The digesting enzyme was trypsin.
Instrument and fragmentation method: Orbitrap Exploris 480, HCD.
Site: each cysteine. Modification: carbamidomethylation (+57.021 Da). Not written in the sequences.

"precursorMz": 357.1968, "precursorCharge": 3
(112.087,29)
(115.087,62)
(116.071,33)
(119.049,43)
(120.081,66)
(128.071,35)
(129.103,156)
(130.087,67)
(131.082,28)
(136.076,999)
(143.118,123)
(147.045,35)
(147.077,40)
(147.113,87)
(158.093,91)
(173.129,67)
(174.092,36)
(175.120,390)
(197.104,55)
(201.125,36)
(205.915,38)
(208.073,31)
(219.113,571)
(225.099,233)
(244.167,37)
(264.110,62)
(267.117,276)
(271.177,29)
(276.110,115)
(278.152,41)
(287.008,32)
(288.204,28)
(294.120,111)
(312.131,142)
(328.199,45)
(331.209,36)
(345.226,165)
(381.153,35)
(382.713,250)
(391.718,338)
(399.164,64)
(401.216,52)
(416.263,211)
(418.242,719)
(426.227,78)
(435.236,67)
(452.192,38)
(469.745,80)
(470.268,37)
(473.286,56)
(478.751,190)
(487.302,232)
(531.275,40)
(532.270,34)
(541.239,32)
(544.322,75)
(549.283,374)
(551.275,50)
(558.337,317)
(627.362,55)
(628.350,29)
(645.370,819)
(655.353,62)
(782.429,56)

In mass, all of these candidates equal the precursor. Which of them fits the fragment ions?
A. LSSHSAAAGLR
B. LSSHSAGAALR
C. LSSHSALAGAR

(A)
Matching b and y ions: 12 for A, 10 for B and 9 for C.

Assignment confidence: secure, 99%
Annotated peaks: 175.12 is y1 | 288.20 is y2 | 345.23 is y3 | 416.26 is y4 | 487.30 is y5 | 558.34 is y6 | 645.37 is y7 | 782.43 is y8 | 391.72 is y8++ | 435.24 is y9++ | 478.75 is y10++ | 201.13 is b2 | 158.09 is y1-NH3 | 271.18 is y2-NH3 | 328.20 is y3-NH3 | 627.36 is y7-H2O | 382.71 is y8-H2O++ | 426.23 is y9-H2O++ | 469.75 is y10-H2O++ | 173.13 is a2 | 197.10 is int. SH-CO | 225.10 is int. SH | 294.12 is int. SSH-H2O | 312.13 is int. SSH | 399.16 is int. SSHS | 112.09 is imm(R-NH3)